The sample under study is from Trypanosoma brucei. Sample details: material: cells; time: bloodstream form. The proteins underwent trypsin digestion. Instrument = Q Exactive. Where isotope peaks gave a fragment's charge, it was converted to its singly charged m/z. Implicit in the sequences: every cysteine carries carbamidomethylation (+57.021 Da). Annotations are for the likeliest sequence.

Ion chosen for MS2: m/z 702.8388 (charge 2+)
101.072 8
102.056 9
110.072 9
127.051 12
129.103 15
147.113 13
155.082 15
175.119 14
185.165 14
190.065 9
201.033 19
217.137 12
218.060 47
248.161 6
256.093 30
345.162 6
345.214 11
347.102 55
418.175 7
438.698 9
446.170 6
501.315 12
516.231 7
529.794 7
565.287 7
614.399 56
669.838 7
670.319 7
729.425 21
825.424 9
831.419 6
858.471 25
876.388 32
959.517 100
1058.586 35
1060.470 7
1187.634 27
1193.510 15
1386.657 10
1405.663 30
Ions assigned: y1 +K 147.113, y2 +T 248.161, y3 +P 345.214, y4 +R 501.315, y5 +I 614.399, y6 +D 729.425, y7 +E 858.471, y8 +T 959.517, y9 +V 1058.586, y9++ 529.794, y10 +E 1187.634, b2 +GC 218.060, b3 +E 347.102, b4 +V 446.170, b9 1060.470, y1-H2O 129.103, a2 190.065, a4 418.175, imm E 102.056
Best hit: GCEVTEDIRPTK
Probability correct: 90%
Formula: C57H97N17O22S
Precursor error: -6.0 ppm
Backbone bonds with an ion: 10 of 11
Organism: Trypanosoma brucei
Residues the ladder does not order: G1-C2